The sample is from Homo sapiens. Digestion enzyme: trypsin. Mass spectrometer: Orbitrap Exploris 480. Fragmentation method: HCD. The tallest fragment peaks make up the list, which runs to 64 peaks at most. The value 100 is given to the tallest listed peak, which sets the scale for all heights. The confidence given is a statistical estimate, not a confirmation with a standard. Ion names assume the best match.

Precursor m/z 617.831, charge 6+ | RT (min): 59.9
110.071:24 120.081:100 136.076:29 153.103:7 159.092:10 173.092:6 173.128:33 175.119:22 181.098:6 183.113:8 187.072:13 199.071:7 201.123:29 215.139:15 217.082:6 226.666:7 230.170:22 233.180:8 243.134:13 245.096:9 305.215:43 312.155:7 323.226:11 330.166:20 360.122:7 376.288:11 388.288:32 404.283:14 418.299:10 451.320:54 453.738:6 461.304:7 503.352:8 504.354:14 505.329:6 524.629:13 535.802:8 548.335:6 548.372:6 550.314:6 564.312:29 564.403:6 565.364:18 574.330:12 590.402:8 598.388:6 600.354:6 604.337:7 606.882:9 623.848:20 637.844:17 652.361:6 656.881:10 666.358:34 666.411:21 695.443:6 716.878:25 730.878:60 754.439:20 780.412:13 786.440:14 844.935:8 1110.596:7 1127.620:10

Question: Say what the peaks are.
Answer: 120.081 = immonium F | 730.878 = b10++ | 451.320 = y1 | 305.215 = intact tag | 666.358 = b9++ | 173.128 = SI-CO internal | 136.076 = immonium Y | 201.123 = SI internal | 564.312 = b7++ | 666.411 = y3 | 754.439 = y8-CH4SO++ | 330.166 = ESI internal | 565.364 = y2 | 637.844 = b8++ | 215.139 = IE-CO internal | 786.440 = y8++ | 524.629 = y8+++ | 187.072 = GE internal | 780.412 = b11++ | 243.134 = IE internal | 418.299 = b1 | 1127.620 = b7 | 245.096 = PM[Oxidation] internal | 606.882 = y5++ | 844.935 = b12++ | 183.113 = SI-H2O internal | 535.802 = b6++ | 199.071 = ES-H2O internal | 312.155 = ESI-H2O internal | 1110.596 = b7-NH3 | 360.122 = PM[Oxidation]D internal | 217.082 = ES internal | 548.335 = y2-NH3

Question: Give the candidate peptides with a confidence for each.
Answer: [TMTpro]-IREYFGGFGEVESIELPM[Oxidation]DNK[TMTpro]TNK[TMTpro] (firm, 99%)

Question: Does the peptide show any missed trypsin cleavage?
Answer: 2 (after R2 and K21).

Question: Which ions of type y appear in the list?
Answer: y1, y2, y3, y5 and y8.

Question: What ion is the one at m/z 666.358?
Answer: It is b9++ at m/z 666.358: the first 9 residues (IREYFGGFG), charge 2+.

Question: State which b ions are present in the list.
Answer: b1, b6, b7, b8, b9, b10, b11 and b12.